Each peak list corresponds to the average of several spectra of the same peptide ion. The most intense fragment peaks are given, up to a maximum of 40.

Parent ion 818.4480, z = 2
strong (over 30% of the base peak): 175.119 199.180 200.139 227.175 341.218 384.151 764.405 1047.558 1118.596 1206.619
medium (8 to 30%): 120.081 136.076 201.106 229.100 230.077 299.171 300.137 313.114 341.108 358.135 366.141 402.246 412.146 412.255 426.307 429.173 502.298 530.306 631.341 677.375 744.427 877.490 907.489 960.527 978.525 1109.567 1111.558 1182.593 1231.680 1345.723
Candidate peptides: {"IINIASM(+15.99)LSFQGGIR": "99%"}
Chemical formula: C72H122N20O21S
Theoretical neutral mass: 1634.8814 Da
Bonds covered: 10 of 14
Source protein: 2-dehydro-3-deoxy-D-gluconate 5-dehydrogenase (kduD, P37769)
Position in protein: 140-154
Residues the ladder does not order: S6-M7, G12-I14
Assigned peaks: {"341.218": "b3", "1118.596": "y11-CH4SO", "1047.558": "y10-CH4SO", "199.180": "a2", "175.119": "y1", "227.175": "b2", "764.405": "y7", "1182.593": "y11", "877.490": "y8", "1111.558": "y10", "677.375": "y6", "402.246": "y4", "1345.723": "y13-CH4SO", "299.171": "int(NIA)", "960.527": "y9-CH4SO", "1231.680": "y12-CH4SO", "120.081": "imm. F", "412.255": "int(INIA)", "530.306": "y5"}

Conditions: The analysed material came from Escherichia coli. The method of fragmentation was HCD.